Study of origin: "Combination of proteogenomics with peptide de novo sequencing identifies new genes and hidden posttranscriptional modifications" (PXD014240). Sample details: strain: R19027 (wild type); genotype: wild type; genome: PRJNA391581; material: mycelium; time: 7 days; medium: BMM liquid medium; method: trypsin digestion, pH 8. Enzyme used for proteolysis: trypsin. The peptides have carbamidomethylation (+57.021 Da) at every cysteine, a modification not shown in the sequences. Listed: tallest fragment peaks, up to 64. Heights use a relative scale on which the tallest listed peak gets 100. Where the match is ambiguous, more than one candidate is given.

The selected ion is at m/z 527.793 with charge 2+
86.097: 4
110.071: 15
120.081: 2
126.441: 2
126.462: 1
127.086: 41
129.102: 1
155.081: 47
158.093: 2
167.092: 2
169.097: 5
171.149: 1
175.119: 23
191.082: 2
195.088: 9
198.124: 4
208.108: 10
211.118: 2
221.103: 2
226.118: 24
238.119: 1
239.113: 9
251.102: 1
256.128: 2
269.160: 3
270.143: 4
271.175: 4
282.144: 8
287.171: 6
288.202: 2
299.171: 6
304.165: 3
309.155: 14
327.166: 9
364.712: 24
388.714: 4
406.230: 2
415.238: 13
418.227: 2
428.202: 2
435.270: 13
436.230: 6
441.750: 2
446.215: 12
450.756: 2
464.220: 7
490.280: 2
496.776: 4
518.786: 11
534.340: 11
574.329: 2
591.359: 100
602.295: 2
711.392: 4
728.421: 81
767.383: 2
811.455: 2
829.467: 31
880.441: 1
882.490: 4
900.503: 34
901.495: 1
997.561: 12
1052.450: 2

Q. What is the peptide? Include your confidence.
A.
1) GPATHGVFLR	99%

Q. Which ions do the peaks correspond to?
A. y1 = 175.119; y2 = 288.202; y3 = 435.270; y4 = 534.340; y5 = 591.359; y6 = 728.421; y6^2+ = 364.712; y7 = 829.467; y7^2+ = 415.238; y8 = 900.503; y8^2+ = 450.756; y9 = 997.561; b2 = 155.081; b3 = 226.118; b4 = 327.166; b5 = 464.220; b8 = 767.383; y1-17 = 158.093; y2-17 = 271.175; y5-17 = 574.329; y6-17 = 711.392; y7-18 = 811.455; y7-18^2+ = 406.230; y8-18 = 882.490; y8-18^2+ = 441.750; y9-18^2+ = 490.280; b3-18 = 208.108; b4-18 = 309.155; b5-18 = 446.215; a2 = 127.086; a3 = 198.124; a4 = 299.171; a5 = 436.230; p-18^2+ = 518.786; int HG-28 = 167.092; int PA = 169.097; int HG = 195.088; int TH-28 = 211.118; int TH-18 = 221.103; int TH = 239.113; int PAT = 270.143; int GVF = 304.165; L/I immonium = 86.097; H immonium = 110.071; F immonium = 120.081

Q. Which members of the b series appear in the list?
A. b2, b3, b4, b5 and b8.

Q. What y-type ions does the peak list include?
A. y1, y2, y3, y4, y5, y6, y7, y8 and y9.